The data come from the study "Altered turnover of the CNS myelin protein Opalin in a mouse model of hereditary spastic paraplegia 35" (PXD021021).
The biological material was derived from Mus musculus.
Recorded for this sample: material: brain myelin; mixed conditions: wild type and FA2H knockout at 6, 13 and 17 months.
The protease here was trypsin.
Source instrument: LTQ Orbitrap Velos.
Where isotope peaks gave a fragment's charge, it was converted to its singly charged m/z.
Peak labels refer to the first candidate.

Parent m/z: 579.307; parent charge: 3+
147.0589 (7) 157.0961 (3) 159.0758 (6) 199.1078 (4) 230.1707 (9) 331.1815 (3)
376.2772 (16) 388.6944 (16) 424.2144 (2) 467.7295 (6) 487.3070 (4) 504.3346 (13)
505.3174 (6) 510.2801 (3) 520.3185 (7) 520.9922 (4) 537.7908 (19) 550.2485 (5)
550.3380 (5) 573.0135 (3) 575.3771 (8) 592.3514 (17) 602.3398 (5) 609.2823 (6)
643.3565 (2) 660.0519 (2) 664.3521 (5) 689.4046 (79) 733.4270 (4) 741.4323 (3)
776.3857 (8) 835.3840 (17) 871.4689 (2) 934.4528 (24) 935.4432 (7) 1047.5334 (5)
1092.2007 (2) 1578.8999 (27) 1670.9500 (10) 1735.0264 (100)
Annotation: 376.2772 y1 +K[TMT6plex], 504.3346 y2 +Q, 575.3771 y3 +A, 733.4270 y5 +GT, 199.1078 b2 +TP, 609.2823 b6, 835.3840 b8 +PE, 487.3070 y2-NH3, 230.1707 cleaved tag
Assignment: TPSPPEPEPAGTAQK[TMT6plex]
Certainty: 0.99
Other possibilities: none
PTMs: a TMT 6/10/11-plex tag on K15
Formula: C73[13C]4H123N18[15N]O26
Share of listed intensity explained: 17%
Bonds covered: 7 of 14
From protein: Breast carcinoma-amplified sequence 1 homolog (Bcas1, Q80YN3)
Residues: 523-537
Protein's organism: Mus musculus
Observed mass: 1734.899 Da